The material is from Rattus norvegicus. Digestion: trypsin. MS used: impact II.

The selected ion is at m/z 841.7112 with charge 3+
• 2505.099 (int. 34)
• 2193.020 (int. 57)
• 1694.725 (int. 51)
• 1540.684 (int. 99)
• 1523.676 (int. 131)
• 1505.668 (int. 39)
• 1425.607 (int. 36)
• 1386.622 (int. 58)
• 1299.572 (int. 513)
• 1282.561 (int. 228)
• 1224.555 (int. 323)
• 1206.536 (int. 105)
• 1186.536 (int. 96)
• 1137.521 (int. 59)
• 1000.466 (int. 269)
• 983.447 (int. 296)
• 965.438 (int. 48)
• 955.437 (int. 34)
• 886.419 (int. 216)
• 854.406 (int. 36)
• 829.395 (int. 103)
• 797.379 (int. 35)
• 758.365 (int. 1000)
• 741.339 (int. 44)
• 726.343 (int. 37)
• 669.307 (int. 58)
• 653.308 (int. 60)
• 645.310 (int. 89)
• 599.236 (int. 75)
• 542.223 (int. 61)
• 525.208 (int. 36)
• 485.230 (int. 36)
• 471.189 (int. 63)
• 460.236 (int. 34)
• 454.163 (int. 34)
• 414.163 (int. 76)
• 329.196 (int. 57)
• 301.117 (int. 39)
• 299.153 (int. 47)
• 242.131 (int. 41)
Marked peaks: 329.196 is y3, 460.236 is y4, 645.310 is y6, 758.365 is y7, 829.395 is y8, 886.419 is y9, 1000.466 is y10, 1186.536 is y12, 1299.572 is y13, 1386.622 is y14, 1540.684 is y16, 2193.020 is y23, 797.379 is b9, 854.406 is b10, 983.447 is b11, 1137.521 is b13, 1224.555 is b14, 669.307 is b15 2+, 1523.676 is b17, 1694.725 is b19, 741.339 is y7-NH3, 1282.561 is y13-NH3, 1425.607 is y15-H2O, 965.438 is b11-H2O, 1206.536 is b14-H2O, 1505.668 is b17-H2O, 301.117 is int. GEN, 414.163 is int. P(+15.99)GEN, 471.189 is int. P(+15.99)GENG, 542.223 is int. P(+15.99)GENGA
Assignment: GDTGPAGP(+15.99)KGEPGSP(+15.99)GENGAP(+15.99)GQMGPR
Assignment confidence: very weak
Not ruled out: GDTGP(+15.99)AGPKGEPGSP(+15.99)GENGAP(+15.99)GQMGPR - very weak
The fragments leave the site open.